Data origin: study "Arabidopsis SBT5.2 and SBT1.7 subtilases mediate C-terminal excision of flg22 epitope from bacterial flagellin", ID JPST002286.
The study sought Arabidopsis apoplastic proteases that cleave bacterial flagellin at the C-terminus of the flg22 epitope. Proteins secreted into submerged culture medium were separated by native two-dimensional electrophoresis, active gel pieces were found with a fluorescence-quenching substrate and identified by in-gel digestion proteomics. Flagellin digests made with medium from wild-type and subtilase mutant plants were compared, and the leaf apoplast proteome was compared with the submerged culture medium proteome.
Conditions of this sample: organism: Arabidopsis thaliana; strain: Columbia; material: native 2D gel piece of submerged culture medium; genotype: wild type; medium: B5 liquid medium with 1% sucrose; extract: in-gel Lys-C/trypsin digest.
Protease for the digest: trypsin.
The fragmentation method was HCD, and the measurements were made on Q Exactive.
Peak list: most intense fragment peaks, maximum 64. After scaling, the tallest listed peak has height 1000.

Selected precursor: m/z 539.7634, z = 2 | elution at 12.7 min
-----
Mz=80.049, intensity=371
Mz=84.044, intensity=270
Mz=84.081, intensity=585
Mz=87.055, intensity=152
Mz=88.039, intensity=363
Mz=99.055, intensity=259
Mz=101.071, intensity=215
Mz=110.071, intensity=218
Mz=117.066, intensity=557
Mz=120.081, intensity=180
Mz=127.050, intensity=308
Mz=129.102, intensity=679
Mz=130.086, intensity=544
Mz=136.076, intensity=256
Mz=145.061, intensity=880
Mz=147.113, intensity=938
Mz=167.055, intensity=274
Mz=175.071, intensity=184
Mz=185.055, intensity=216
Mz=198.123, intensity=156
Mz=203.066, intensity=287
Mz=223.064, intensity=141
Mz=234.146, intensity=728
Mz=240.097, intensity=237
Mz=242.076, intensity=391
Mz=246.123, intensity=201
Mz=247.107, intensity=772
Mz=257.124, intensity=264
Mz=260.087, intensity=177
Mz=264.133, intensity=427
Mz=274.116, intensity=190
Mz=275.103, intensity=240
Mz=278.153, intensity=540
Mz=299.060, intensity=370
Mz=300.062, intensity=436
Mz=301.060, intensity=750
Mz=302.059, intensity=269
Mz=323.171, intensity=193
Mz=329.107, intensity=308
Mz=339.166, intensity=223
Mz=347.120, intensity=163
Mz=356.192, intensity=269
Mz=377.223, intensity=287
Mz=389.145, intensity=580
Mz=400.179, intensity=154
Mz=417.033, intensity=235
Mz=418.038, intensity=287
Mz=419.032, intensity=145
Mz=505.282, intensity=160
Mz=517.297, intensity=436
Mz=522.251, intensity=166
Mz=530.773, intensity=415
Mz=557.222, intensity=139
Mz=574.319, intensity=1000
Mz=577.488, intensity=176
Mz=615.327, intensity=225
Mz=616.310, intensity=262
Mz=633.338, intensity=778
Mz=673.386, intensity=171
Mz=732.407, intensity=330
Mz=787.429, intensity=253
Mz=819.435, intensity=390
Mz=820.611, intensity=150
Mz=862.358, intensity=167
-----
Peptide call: GSDSVQQVMK [0.99]
Theoretical neutral mass: 1077.5125 Da
Intensity explained: 43%
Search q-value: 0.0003
Assigned peaks: 147.113 y1 | 145.061 b2 | 633.338 y5 | 129.102 y1-H2O | 84.081 K-NH3 immonium | 117.066 a2 | 130.086 y1-NH3 | 278.153 y2 | 242.076 b3-H2O | 819.435 y7 | 88.039 D immonium | 732.407 y6 | 329.107 b4-H2O | 127.050 b2-H2O | 377.223 y3 | 84.044 Q-NH3 immonium | 356.192 internal VQQ | 616.310 y5-NH3 | 101.071 Q immonium | 260.087 b3 | 347.120 b4 | 505.282 y4 | 557.222 b6-NH3